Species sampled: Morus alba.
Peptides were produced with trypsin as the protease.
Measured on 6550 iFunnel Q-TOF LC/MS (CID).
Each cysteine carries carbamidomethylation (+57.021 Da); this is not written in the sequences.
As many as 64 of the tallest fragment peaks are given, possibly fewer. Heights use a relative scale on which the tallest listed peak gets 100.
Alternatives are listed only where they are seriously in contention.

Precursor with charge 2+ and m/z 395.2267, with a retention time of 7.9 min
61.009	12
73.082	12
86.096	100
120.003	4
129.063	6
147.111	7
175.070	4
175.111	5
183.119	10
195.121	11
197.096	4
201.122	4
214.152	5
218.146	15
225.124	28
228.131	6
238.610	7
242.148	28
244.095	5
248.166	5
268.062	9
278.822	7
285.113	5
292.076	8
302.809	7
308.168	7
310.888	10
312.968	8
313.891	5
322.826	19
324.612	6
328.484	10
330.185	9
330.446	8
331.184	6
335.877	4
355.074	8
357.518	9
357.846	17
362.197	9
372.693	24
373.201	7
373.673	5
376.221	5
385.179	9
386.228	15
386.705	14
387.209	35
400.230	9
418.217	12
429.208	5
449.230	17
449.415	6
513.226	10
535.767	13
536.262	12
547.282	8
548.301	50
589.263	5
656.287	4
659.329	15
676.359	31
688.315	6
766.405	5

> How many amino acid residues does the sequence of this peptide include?
Number of residues: 7.

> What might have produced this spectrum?
IQVSNTK
Est. probability: 95%

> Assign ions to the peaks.
- y1, 147.111
- y3, 362.197
- y4, 449.230
- y4++, 225.124
- y5, 548.301
- y6, 676.359
- b2, 242.148
- y6-NH3, 659.329
- a2, 214.152
- precursor-H2O++, 386.228
- precursor-NH3++, 386.705
- internal QVSN, 429.208
- immonium L/I, 86.096

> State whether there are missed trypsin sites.
None were missed.